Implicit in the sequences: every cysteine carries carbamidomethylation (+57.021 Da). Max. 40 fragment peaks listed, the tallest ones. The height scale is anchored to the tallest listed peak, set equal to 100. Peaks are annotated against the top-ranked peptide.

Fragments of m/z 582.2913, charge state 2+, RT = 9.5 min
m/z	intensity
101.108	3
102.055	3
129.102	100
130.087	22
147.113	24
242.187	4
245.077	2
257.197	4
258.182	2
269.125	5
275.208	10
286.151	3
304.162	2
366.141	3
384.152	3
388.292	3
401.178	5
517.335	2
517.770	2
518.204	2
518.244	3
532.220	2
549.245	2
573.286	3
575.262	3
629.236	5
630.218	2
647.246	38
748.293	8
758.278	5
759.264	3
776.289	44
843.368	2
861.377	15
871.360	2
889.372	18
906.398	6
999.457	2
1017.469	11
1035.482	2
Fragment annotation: 147.113 y1 +K | 275.208 y2 +K | 388.292 y3 +L | 517.335 y4 +E | 517.770 y8++ | 286.151 b2 +ER | 401.178 b3 +D | 532.220 b4 +M | 647.246 b5 +D | 776.289 b6 +E | 889.372 b7 +L | 1017.469 b8 +K | 129.102 y1-H2O | 130.087 y1-NH3 | 257.197 y2-H2O | 258.182 y2-NH3 | 269.125 b2-NH3 | 384.152 b3-NH3 | 629.236 b5-H2O | 630.218 b5-NH3 | 758.278 b6-H2O | 759.264 b6-NH3 | 871.360 b7-H2O | 999.457 b8-H2O | 102.055 a1 | 748.293 a6 | 861.377 a7 | 573.286 p-H2O++ | 242.187 int. LK | 245.077 int. DE | 518.204 int. RDMD | 101.108 K immonium
Peptide candidates: {"ERDMDELKK": 0.99}
PTMs: none | Monoisotopic mass: 1162.5652 Da | Protein: Sodium/potassium-transporting ATPase subunit alpha-1 (Atp1a1, Q8VDN2) | Residues: 29-37 | Species: Mus musculus

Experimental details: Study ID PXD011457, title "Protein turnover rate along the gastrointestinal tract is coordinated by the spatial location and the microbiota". Sample: Mus musculus. The study measures protein turnover and expression of intestinal epithelial cell proteins in mice by in vivo stable isotope labelling over time. Five intestinal segments are compared, and germ-free mice are compared with conventionally raised mice. Epithelial cells were lysed in boiling SDS buffer, digested with LysC by FASP and fractionated by SAX into pH fractions. Mucus samples were prepared by FASP with guanidinium chloride. Analysis was by nanoLC-MS/MS on a Q Exactive. Conditions of this sample: fraction: SAX fraction pH 11. Tandem mass spectra were obtained by HCD.